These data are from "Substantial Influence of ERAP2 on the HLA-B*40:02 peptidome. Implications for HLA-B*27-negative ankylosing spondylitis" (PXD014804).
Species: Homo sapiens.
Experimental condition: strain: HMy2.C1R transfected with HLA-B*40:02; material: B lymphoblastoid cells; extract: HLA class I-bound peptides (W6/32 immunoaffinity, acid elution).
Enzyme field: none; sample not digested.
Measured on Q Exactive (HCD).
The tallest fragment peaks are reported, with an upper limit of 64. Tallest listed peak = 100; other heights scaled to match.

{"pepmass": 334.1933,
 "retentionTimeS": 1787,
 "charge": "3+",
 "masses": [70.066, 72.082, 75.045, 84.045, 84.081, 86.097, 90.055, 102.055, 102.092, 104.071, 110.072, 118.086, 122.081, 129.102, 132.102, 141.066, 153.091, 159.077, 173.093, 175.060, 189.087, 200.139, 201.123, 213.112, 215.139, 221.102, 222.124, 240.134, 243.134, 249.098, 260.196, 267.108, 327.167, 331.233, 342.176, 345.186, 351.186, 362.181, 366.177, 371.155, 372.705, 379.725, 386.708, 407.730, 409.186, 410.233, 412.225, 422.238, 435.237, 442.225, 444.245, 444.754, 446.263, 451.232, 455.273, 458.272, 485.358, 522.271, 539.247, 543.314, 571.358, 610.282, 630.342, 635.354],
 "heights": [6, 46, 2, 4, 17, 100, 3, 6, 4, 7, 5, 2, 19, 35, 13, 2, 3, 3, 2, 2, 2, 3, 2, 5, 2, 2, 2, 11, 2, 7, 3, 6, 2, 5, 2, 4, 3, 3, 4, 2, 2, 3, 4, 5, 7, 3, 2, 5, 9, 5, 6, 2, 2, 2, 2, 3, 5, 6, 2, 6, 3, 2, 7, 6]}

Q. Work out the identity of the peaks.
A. 132.102 y1 +I | 260.196 y2 +K | 331.233 y3 +A | 446.263 y4 +D | 543.314 y5 +P | 630.342 y6 +S | 379.725 y7++ +K | 444.245 y8++ +E | 243.134 b2 +IE | 435.237 b8++ | 327.167 b6-NH3++ | 362.181 b7-H2O++ | 215.139 a2 | 371.155 SPDA internal | 70.066 immonium P | 84.045 immonium E-H2O | 84.081 immonium K-NH3 | 86.097 immonium L/I | 102.055 immonium E

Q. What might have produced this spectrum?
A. IEKSPDAKI
Confidence: almost certain
Next best: nothing close